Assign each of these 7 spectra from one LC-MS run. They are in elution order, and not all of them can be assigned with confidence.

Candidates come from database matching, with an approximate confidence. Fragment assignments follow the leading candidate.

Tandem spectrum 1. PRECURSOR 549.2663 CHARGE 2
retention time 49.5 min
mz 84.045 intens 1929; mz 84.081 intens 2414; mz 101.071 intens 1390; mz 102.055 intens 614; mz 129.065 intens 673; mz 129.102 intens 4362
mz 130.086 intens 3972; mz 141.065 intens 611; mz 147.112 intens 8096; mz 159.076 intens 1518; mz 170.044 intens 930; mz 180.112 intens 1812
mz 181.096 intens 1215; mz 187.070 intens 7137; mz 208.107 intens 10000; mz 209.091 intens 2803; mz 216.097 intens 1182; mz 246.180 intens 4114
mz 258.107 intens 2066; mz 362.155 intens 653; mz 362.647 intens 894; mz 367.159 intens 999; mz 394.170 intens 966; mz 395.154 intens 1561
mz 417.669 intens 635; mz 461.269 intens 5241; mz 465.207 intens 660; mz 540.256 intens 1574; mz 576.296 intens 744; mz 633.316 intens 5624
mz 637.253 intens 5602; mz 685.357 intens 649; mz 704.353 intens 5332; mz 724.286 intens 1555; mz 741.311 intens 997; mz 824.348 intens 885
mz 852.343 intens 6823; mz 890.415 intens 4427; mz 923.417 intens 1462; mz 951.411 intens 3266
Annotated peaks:
ion	m/z
y1 +K	147.112
y2 +V	246.180
y4 +SQ	461.269
y5 +D	576.296
y6 +G	633.316
y7 +A	704.353
b4	394.170
b5 +A	465.207
b7 +GD	637.253
b8 +S	724.286
b9 +Q	852.343
b10 +V	951.411
y1-H2O	129.102
y1-NH3	130.086
b2-H2O	208.107
b2-NH3	209.091
a1	101.071
a9	824.348
a10	923.417
prec-H2O++	540.256
internal AG	129.065
internal SQ	216.097
Imm-Q-NH3	84.045
Imm-K-NH3	84.081
ID: QPGE[Dehydrated]AGDSQVK
Match confidence: 0.35

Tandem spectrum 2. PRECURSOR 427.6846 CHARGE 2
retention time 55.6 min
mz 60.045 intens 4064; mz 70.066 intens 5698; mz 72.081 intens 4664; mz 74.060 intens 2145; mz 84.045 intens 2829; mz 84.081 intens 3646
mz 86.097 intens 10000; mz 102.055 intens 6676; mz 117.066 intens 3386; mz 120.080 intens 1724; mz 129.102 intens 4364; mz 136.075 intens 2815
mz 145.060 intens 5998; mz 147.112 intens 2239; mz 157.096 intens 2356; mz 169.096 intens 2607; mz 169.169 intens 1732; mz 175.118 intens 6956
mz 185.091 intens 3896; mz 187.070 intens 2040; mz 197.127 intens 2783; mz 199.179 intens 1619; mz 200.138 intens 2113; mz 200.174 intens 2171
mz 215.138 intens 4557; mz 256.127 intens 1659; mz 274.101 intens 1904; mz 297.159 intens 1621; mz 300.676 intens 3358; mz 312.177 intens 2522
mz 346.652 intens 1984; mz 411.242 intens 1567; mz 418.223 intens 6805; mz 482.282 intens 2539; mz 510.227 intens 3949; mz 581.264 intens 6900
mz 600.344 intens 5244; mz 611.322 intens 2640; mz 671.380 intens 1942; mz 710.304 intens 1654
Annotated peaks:
ion	m/z
y1 +R	175.118
y3 +YD[Carbamidomethyl]	510.227
y4 +A	581.264
y5 +E	710.304
b2 +SG	145.060
b3 +E	274.101
y5-H2O++	346.652
a1	60.045
a2	117.066
Imm-E-H2O	84.045
Imm-E	102.055
Imm-Y	136.075
ID: SGEAYD[Carbamidomethyl]R
Match confidence: 0.45

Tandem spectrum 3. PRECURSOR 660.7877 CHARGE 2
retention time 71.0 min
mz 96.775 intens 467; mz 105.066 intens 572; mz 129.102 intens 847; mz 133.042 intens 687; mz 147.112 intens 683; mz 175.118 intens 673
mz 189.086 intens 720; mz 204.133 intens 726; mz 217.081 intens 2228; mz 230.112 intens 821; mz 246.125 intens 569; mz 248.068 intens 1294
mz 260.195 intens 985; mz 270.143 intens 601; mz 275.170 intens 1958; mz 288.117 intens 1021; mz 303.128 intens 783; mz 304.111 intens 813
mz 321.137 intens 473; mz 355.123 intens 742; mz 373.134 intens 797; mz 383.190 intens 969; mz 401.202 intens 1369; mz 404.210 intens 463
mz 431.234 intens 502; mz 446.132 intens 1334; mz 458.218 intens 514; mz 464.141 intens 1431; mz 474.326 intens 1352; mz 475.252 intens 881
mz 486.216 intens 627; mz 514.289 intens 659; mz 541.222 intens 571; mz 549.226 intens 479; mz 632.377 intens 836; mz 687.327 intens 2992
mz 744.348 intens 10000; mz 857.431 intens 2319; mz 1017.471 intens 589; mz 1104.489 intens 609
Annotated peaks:
ion	m/z
y1 +K[Carbamidomethyl]	204.133
y2 +A	275.170
y3 +E	404.210
y4 +A	475.252
y6 +PD	687.327
y7 +G	744.348
y8 +I	857.431
y10 +SC[Carbamidomethyl]	1104.489
b2 +TD	217.081
b3 +S	304.111
b4 +C[Carbamidomethyl]	464.141
y4-NH3	458.218
b4-H2O	446.132
a2	189.086
internal SC[Carbamidomethyl]	248.068
internal IGPD	383.190
Imm-C(cam)	133.042
ID: TDSC[Carbamidomethyl]IGPDAEAK[Carbamidomethyl]
Match confidence: 0.30
Could also be: TDSC[Carbamidomethyl]IGPDAE[Carbamidomethyl]AK, probability 0.20
Same sequence; the site is what is uncertain.

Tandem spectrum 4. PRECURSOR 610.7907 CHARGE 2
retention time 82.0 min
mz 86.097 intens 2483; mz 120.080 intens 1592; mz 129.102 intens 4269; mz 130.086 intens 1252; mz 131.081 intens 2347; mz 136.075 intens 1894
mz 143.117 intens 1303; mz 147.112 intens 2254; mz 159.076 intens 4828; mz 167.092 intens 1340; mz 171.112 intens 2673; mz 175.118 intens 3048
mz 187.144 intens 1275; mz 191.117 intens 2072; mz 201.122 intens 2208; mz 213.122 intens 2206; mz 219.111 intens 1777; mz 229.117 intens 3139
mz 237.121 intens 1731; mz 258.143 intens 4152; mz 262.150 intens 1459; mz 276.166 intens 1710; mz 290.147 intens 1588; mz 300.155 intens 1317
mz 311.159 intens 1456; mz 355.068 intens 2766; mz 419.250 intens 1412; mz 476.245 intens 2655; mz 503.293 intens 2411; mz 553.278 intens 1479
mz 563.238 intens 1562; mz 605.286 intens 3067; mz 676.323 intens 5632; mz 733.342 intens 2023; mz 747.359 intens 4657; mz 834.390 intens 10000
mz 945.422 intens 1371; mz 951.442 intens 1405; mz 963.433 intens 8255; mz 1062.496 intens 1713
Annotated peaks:
ion	m/z
y1 +R	175.118
y2 +T	276.166
y4 +AE	476.245
y5 +E	605.286
y6 +A	676.323
y7 +A	747.359
y8 +S	834.390
y9 +E	963.433
y10 +V	1062.496
b2 +SA	159.076
b3 +V	258.143
a2	131.081
internal AV-CO	143.117
internal AV	171.112
internal VE-CO	201.122
internal VE	229.117
internal AVE	300.155
ID: SAVESAAEAETR
Match confidence: 0.99
Modifications: none
Molecular formula: C48H81N15O22
Calculated mass: 1219.5681 Da

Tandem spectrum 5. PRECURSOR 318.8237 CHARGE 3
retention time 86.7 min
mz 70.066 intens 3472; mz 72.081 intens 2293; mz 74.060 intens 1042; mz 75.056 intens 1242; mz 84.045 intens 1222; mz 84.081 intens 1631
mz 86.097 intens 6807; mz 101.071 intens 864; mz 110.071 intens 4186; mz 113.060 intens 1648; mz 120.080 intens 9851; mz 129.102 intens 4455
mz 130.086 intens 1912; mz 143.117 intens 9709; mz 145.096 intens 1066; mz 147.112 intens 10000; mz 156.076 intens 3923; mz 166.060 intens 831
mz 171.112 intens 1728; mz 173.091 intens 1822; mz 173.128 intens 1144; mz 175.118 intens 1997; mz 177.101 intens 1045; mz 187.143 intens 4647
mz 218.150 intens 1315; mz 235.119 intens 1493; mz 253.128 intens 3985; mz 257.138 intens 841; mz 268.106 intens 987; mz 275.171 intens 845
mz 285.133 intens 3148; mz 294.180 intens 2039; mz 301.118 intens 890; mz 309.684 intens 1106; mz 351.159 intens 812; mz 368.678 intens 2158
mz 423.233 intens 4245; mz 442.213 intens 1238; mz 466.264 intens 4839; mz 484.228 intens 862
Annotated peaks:
ion	m/z
y1 +H	156.076
y2 +P	253.128
y6++	368.678
y7++ +F	442.213
b4	484.228
y2-H2O	235.119
Imm-P	70.066
Imm-Q-NH3	84.045
Imm-Q	101.071
Imm-H	110.071
Imm-F	120.080
ID: AFHQAFPH
Match confidence: 0.90
Modifications: none
Molecular formula: C46H59N13O10
Calculated mass: 953.4508 Da

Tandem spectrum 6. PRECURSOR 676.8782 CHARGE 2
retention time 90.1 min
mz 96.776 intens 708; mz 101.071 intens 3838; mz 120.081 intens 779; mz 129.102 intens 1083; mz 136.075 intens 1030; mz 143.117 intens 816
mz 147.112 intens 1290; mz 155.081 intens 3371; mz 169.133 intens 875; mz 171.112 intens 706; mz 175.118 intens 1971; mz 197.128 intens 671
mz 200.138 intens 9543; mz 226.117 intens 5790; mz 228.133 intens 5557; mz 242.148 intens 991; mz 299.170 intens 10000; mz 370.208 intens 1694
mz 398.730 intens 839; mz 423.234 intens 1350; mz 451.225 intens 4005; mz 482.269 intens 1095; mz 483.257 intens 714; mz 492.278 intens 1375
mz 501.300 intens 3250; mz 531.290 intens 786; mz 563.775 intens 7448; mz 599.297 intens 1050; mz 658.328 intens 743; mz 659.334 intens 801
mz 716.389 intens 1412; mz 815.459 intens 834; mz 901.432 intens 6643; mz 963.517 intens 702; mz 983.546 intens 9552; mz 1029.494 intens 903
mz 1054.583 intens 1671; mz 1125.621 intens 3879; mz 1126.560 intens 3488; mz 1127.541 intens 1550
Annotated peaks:
ion	m/z
y1 +K	147.112
y5	501.300
y7 +SQ	716.389
y8 +V	815.459
y10 +PA	983.546
y10++	492.278
y11 +A	1054.583
y12 +A	1125.621
b2 +[Carbamidomethyl]-AV	228.133
b3 +A	299.170
b4 +A	370.208
y1-H2O	129.102
a1	101.071
a2	200.138
internal VA-CO	143.117
internal PV-CO	169.133
internal VA	171.112
internal PV	197.128
internal QP	226.117
internal VAA	242.148
internal PAVSQ	483.257
ID: [Carbamidomethyl]-AVAAPAVSQPVASK
Match confidence: 0.65

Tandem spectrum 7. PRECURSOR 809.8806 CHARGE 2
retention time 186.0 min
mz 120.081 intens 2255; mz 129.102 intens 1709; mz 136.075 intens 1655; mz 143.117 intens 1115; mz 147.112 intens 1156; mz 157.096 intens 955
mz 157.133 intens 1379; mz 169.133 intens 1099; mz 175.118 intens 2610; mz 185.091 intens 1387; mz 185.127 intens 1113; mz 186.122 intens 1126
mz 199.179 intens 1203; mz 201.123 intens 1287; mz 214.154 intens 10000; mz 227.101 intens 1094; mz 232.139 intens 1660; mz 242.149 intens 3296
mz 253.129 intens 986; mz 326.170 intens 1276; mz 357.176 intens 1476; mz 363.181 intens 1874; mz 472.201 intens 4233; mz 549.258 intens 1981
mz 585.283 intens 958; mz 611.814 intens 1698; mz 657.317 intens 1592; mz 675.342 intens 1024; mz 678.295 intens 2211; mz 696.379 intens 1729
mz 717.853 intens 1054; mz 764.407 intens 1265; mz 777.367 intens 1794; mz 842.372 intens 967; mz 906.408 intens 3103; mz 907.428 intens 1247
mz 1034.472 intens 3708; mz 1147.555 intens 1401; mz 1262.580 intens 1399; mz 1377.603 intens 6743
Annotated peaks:
ion	m/z
y1 +R	175.118
y2 +G	232.139
y3 +M	363.181
y4 +W	549.258
y5 +E	678.295
y6 +V	777.367
y7 +E	906.408
y8 +Q	1034.472
y9 +L	1147.555
y10 +D	1262.580
y11 +D	1377.603
b2 +[Carbamidomethyl]-AI	242.149
b3 +D	357.176
b4 +D	472.201
b5 +L	585.283
b7 +QE	842.372
a2	214.154
ID: [Carbamidomethyl]-AIDDLQEVEWMGR
Match confidence: 0.70

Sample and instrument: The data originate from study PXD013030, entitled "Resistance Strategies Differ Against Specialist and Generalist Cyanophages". Recorded for this sample: organism: Synechococcus; treatment: cyanophage infection. The peptides come from proteins digested with trypsin. Run on Q Exactive, fragmented with HCD.